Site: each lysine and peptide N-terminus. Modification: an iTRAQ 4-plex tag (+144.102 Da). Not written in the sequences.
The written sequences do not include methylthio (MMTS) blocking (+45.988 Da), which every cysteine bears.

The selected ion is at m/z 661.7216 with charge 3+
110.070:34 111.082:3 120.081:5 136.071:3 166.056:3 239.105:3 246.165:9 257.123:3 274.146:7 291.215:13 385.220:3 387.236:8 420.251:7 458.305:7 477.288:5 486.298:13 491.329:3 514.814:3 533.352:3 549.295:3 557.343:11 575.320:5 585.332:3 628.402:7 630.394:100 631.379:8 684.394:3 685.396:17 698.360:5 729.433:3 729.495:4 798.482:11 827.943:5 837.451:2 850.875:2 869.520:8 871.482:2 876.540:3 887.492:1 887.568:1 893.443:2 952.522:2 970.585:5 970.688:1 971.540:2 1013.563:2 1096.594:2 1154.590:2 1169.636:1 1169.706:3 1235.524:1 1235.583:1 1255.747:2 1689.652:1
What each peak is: 630.394 (y4), 110.070 (imm H), 685.396 (b6), 291.215 (y1), 486.298 (b3), 557.343 (b4), 798.482 (b7), 869.520 (b8), 387.236 (b2), 420.251 (y2), 458.305 (a3), 120.081 (imm F), 970.585 (b9), 533.352 (y3), 876.540 (y6)
Suggested sequence: ELVAAGLATHFVPLEK
Posterior probability: 0.99
Elemental formula: C87[13C]6H151N21[15N]2O24; Backbone bonds with an ion: 12 of 15; Organism: Corchorus olitorius; Neutral mass: 1982.143 Da; Order taken from the database: E1-L2, A5-G6, F11-V12

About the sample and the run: The analysed material came from Corchorus olitorius. Proteins were digested with trypsin. Recorded on TripleTOF 6600.